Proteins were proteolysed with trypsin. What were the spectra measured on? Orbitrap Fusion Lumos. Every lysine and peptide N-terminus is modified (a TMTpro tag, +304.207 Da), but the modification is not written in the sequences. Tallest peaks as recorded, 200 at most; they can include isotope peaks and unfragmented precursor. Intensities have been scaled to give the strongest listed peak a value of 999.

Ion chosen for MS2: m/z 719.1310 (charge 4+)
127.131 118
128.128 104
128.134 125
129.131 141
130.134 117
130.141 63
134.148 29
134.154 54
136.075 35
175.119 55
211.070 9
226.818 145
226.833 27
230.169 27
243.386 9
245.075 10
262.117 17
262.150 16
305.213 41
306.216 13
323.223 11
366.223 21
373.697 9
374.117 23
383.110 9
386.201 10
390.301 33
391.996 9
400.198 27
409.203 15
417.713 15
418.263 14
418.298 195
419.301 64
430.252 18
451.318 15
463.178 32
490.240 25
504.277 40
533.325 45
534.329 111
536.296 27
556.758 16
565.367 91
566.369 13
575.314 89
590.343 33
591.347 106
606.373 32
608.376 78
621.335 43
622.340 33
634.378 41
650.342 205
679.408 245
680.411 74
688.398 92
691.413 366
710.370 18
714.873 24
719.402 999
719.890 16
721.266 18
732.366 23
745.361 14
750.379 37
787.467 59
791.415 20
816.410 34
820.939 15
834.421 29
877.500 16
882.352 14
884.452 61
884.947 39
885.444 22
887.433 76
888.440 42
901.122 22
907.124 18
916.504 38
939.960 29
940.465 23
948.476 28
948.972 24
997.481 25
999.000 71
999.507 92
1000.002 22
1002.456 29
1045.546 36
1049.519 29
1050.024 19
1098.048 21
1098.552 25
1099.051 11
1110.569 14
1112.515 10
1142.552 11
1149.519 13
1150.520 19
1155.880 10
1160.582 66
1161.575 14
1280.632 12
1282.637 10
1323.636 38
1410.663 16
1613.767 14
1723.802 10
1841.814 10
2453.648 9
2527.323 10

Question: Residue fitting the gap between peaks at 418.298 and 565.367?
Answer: The residue matching the gap of 147.069 is phenylalanine (F), residue mass 147.068.

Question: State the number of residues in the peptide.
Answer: 19 residues.

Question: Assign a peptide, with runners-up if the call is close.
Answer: IFNPTTQGEKFDHEGEFIR
ID confidence: 99%

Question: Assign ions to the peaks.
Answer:
ion	m/z
y(1)	175.119
y(5)	621.335
y(6)	750.379
y(7)	887.433
y(8)	1002.456
y(9)	1149.519
y(10)^2+	791.415
y(12)^2+	884.452
y(13)^2+	948.476
y(14)^2+	999.000
y(15)^2+	1049.519
y(16)^2+	1098.048
y(16)^3+	732.366
b(1)	418.298
b(2)	565.367
b(3)	679.408
b(5)	877.500
y(13)-NH3^2+	939.960
a(1)	390.301
precursor-NH3^4+	714.873
internal-EGEF	463.178
cleaved tag	305.213
reporter	127.131
reporter	128.128
reporter	128.134
reporter	129.131
reporter	130.134
reporter	130.141
reporter	134.148
reporter	134.154
cleaved tag M+1	306.216
b(1) M+1	419.301
b(2) M+1	566.369
y(5) M+1	622.340
b(3) M+1	680.411
y(12)^2+ M+1	884.947
y(12)^2+ M+2	885.444
y(7) M+1	888.440
y(13)-NH3^2+ M+1	940.465
y(13)^2+ M+1	948.972
y(14)^2+ M+1	999.507
y(14)^2+ M+2	1000.002
y(15)^2+ M+1	1050.024
y(16)^2+ M+1	1098.552
y(16)^2+ M+2	1099.051
Another precursor seems to contribute: SSGNPSYDEEVLATIDR [z=3] - y(4) 504.277, b(3) 536.296, y(5) 575.314, b(4) 650.342, y(6) 688.398, y(7) 787.467, b(6) 834.421, y(8) 916.504, b(7) 997.481, y(9) 1045.546, b(8) 1112.515, y(11) 1323.636, y(12) 1410.663